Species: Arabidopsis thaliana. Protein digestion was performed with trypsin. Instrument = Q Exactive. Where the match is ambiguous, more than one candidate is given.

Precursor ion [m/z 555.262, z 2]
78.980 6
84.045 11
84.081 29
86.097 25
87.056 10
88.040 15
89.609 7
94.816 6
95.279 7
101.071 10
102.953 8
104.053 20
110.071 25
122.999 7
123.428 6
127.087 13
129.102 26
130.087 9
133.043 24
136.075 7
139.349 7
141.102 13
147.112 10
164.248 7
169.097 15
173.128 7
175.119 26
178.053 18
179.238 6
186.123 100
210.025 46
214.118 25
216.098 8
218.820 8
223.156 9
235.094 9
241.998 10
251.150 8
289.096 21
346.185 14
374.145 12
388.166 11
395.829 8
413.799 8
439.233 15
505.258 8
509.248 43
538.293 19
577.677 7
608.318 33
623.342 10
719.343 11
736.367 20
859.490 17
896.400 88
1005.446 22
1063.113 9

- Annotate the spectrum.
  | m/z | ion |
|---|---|
| 175.119 | y1 |
| 346.185 | y3 |
| 509.248 | y4 |
| 608.318 | y5 |
| 736.367 | y6 |
| 896.400 | y7 |
| 214.118 | b2 |
| 374.145 | b3 |
| 719.343 | y6-NH3 |
| 87.056 | a1 |
| 186.123 | a2 |
| 388.166 | VC[Carbamidomethyl]Q internal |
| 84.045 | imm Q-NH3 |
| 101.071 | imm Q |
| 133.043 | imm C(cam) |
| 136.075 | imm Y |

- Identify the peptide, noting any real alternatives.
  NVC[Carbamidomethyl]QVYGNR (prob. 99%)

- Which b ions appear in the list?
  b2 and b3.

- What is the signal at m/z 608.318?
  That peak, m/z 608.318, is y5: the last 5 residues (VYGNR), charge 1+.

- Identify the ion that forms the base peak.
  m/z 186.123 is labelled a2, which refers to the first 2 residues (NV), charge 1+, minus CO.